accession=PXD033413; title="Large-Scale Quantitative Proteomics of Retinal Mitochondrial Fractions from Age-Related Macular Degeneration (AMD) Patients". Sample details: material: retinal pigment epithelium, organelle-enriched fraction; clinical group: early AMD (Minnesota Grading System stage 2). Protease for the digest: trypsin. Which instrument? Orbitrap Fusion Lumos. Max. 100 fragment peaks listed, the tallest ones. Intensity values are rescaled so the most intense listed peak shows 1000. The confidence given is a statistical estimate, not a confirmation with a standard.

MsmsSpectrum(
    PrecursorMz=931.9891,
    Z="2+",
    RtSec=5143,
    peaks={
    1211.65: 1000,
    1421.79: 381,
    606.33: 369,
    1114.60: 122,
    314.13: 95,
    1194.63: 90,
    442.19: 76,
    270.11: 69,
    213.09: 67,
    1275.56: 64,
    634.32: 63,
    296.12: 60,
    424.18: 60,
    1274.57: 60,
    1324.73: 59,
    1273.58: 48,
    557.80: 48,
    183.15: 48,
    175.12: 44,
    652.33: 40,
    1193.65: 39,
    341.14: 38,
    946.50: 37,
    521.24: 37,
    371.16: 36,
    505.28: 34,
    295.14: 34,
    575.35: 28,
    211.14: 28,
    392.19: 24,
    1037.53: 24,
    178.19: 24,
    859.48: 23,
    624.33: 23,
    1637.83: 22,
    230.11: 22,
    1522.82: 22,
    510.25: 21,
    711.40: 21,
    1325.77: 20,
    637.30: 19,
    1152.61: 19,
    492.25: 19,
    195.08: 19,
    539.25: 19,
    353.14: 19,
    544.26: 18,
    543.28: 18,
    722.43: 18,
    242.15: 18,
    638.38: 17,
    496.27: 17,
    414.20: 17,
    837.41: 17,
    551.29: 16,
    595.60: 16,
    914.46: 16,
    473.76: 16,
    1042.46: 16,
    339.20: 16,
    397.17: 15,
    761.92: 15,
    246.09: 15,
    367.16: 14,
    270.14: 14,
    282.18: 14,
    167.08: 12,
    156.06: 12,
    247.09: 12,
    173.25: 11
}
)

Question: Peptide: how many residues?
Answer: Residues: 18.

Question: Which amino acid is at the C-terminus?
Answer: R = arginine.

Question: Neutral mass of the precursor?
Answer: 1861.964 Da = 2 × (m/z − 1.00728).

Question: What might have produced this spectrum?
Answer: AGPDTPIPPASHFSLSLR, 0.99

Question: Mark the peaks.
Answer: y1 175.12, int. PI-28 183.15, int. PI 211.14, int. PD 213.09, int. GPD 270.11, int. PDT-18 296.12, int. PDT 314.13, b4 341.14, int. GPDT 371.16, a5 414.20, b5-18 424.18, b5 442.19, b6-18 521.24, b6 539.25, y10^2 557.80, y5 575.35, y11^2 606.33, a7 624.33, b7-18 634.32, b7 652.33, y13^2 711.40, y6 722.43, y14^2 761.92, y7 859.48, y8 946.50, y10 1114.60, y11-18 1193.65, y11-17 1194.63, y11 1211.65, y12 1324.73, y13 1421.79, y14 1522.82

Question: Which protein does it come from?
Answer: Inositol polyphosphate 5-phosphatase K (INPP5K, Q9BT40), residues 281 to 298.

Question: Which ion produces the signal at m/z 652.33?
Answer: The ion b7 gives the peak at m/z 652.33; it corresponds to the first 7 residues (AGPDTPI), charge 1+.

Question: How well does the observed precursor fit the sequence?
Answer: -2.7 ppm, based on a calculated m/z of 931.9916.

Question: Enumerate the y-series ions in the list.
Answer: y1, y5, y6, y7, y8, y10, y11, y12, y13 and y14.